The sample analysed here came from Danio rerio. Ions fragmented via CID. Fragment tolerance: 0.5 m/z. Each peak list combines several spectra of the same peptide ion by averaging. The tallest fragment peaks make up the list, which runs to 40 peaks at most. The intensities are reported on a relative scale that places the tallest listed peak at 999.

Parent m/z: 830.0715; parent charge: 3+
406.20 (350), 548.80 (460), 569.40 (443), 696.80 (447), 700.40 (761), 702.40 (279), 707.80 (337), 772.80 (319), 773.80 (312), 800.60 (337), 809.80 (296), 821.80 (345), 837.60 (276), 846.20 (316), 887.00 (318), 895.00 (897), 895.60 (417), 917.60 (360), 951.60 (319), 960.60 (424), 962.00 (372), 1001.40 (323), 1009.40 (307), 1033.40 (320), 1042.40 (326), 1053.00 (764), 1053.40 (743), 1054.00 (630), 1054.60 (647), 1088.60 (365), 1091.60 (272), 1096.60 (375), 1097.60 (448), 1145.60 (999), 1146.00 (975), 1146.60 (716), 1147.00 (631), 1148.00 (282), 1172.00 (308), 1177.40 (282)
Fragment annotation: {"406.20": "y3", "569.40": "y4", "696.80": "b13^2+", "700.40": "y5", "702.40": "y18^3+", "809.80": "b15^2+", "895.00": "b17^2+", "960.60": "b18^2+", "1042.40": "b19^2+", "1053.00": "y18^2+", "1088.60": "y19^2+", "1091.60": "b10 or b20^2+", "1096.60": "y9", "1145.60": "y20^2+", "1172.00": "b21^2+"}
Likeliest peptide: VVNAPIFHVNADDPEAVMYVC[+57.0215]K
How sure: 90%
Mods: carbamidomethylation on C21; Theoretical neutral mass: 2487.1927 Da; Share of listed intensity explained: 40%; Backbone bonds with an ion: 9 of 21